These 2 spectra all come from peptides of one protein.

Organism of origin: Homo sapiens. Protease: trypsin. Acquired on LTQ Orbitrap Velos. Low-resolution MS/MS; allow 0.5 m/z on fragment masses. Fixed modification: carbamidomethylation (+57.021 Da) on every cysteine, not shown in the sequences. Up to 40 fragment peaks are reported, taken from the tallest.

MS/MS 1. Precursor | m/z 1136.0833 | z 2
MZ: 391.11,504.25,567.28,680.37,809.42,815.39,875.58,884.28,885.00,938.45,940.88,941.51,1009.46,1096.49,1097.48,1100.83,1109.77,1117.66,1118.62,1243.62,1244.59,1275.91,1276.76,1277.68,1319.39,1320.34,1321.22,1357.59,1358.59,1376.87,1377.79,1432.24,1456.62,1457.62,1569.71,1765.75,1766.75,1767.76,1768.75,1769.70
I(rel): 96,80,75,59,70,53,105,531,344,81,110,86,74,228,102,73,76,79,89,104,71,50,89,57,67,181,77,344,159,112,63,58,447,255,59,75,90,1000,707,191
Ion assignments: b3+ at 391.11 | b4+ at 504.25 | y5+ at 567.28 | y6+ at 680.37 | y7+ at 809.42 | b7+ at 815.39 | y16-H2O++ at 875.58 | y16++ at 884.28 | y8+ at 938.45 | y17++ at 940.88 | y9+ at 1009.46 | y10+ at 1096.49 | y10+ M+1 at 1097.48 | y11+ at 1243.62 | y12+ at 1357.59 | y12+ M+1 at 1358.59 | y13+ at 1456.62 | y13+ M+1 at 1457.62 | y14+ at 1569.71 | y16+ at 1767.76 | y16+ M+1 at 1768.75
ID: ENFIPTIVNFSAEEISDAIR(+6.02) - 0.99

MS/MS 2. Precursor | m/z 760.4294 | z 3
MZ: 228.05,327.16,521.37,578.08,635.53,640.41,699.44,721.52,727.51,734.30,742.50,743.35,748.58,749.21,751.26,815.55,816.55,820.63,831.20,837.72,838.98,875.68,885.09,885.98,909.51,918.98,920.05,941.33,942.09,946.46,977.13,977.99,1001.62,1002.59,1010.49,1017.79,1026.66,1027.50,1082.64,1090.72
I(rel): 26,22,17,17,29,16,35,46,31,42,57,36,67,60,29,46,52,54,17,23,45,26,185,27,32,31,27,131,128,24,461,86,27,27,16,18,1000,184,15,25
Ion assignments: b2+ at 228.05 | b3+ at 327.16 | y11++ at 635.53 | b6+ at 640.41 | y12++ at 699.44 | y19+++ at 727.51 | y14++ at 820.63 | y15++ at 885.09 | y8+ at 909.51 | y16++ at 941.33 | y17++ at 977.13 | b9+ at 1010.49 | y18++ at 1026.66 | y19++ at 1090.72
ID: VQVALEELQDLK(+4.03)GVWSELSK(+4.03) - 0.99

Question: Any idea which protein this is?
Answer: Cytoplasmic dynein 1 heavy chain 1 (DYNC1H1, Q14204).